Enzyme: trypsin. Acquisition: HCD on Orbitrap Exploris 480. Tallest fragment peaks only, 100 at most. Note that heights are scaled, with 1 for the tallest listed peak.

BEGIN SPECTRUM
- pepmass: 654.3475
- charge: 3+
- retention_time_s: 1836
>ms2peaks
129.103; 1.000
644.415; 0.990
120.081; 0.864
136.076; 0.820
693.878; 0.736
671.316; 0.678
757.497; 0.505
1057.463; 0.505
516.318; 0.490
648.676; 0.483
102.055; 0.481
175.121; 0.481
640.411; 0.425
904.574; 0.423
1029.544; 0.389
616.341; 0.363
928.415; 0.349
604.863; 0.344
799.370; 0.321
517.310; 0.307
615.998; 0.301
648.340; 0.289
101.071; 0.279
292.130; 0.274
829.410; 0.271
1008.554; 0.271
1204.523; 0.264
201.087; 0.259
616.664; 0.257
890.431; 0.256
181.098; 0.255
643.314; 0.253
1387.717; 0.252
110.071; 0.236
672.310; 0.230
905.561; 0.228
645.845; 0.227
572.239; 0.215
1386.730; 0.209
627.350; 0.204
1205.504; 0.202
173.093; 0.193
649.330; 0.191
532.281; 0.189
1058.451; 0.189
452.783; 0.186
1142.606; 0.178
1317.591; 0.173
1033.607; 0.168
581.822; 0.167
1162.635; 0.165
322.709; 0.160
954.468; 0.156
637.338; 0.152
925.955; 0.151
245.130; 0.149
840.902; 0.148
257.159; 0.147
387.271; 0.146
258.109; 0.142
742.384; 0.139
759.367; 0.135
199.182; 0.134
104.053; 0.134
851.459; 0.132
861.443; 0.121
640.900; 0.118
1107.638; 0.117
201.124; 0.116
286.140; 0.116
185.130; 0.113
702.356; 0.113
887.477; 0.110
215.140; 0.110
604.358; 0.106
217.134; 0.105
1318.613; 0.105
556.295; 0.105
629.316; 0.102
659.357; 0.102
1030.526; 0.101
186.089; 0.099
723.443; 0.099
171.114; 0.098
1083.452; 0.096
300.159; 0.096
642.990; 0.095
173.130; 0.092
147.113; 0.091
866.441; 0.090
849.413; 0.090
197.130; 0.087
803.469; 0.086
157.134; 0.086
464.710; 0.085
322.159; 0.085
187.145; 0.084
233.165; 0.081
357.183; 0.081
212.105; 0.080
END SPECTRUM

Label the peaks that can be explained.
  175.121 y1
  387.271 y3
  516.318 y4
  644.415 y5
  322.709 y5++
  757.497 y6
  904.574 y7
  452.783 y7++
  1033.607 y8
  517.310 y8++
  1162.635 y9
  581.822 y9++
  645.845 y10++
  615.998 y15+++
  258.109 b4++
  572.239 b5
  671.316 b6
  799.370 b7
  928.415 b8
  464.710 b8++
  1057.463 b9
  1204.523 b10
  1317.591 b11
  637.338 y10-NH3++
  643.314 a6
  648.340 prec-H2O+++
  648.676 prec-NH3+++
  101.071 Q immonium
  102.055 E immonium
  120.081 F immonium

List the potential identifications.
{"DRENGVQEEFIKEVLR": 0.99}